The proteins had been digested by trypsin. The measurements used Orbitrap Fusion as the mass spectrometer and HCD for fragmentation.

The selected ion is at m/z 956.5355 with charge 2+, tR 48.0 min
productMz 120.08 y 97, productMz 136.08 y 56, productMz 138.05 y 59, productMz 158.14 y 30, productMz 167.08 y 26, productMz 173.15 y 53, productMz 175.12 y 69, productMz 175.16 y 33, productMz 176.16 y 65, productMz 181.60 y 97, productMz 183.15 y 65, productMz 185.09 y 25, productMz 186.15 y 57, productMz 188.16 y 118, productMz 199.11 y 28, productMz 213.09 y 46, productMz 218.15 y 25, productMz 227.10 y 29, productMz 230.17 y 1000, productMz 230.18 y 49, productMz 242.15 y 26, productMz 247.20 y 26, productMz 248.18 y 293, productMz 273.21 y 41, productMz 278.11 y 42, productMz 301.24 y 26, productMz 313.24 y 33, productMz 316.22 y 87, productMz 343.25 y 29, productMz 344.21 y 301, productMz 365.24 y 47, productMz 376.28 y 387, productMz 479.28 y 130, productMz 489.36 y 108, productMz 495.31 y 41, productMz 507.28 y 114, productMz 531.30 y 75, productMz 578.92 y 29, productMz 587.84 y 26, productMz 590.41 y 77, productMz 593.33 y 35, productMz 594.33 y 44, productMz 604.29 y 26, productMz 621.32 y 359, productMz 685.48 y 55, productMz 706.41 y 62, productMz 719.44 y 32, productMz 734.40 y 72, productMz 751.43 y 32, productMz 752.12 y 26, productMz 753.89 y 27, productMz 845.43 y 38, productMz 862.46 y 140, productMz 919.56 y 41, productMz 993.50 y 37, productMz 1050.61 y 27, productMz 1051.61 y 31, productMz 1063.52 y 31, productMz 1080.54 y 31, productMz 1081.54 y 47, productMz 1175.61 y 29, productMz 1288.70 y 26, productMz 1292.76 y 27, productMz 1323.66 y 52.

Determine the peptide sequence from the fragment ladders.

Precursor record: m/z 956.5355 | charge 2+ | neutral mass 1911.056 Da.

Starting from water plus a proton (19.018), the y series reads from the C-terminus:
y1 376.28: +357.26 = K(+229.16)
y2 489.36: +113.08 = L/I
y3 590.41: +101.05 = T
y4 719.44: +129.03 = E
y6 919.56: +200.12 = a gap (could be L/I + S, or T + V, in either order)
y7 1050.61: +131.05 = M
MH+ exceeds the last y ion by 861.45, corresponding to a stretch of undetermined residues

b series (read from the N-terminus; start 1.007, a proton):
b1 344.21: +343.20 = N with the terminal +229.16
b2 507.28: +163.07 = Y
b3 621.32: +114.04 = N
b4 734.40: +113.08 = L/I
b5 862.46: +128.06 = Q
b6 993.50: +131.04 = M
b7 1080.54: +87.04 = S

From b 1080.54, y 719.44 and the neutral mass: 113.09 = L/I

Assigned peptide [TMT6plex]-NYNLQMSLETLK[TMT6plex], theoretical mass 1911.054 Da. Caveat: nothing in these steps tells L from I.

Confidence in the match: 99%
Peak labels: tag ion = 230.17 | y1 = 376.28 | b3 = 621.32 | b1 = 344.21 | b5 = 862.46 | a2 = 479.28 | b2 = 507.28 | y2 = 489.36 | a1 = 316.22 | y3 = 590.41 | b4 = 734.40 | a4 = 706.41 | immonium Y = 136.08 | int YN = 278.11 | y6 = 919.56 | b5-17 = 845.43 | b6 = 993.50 | a3 = 593.33 | y4 = 719.44 | b7 = 1080.54 | y7+i = 1051.61 | b8-18 = 1175.61 | y7 = 1050.61 | b3-17 = 604.29 | int LQ = 242.15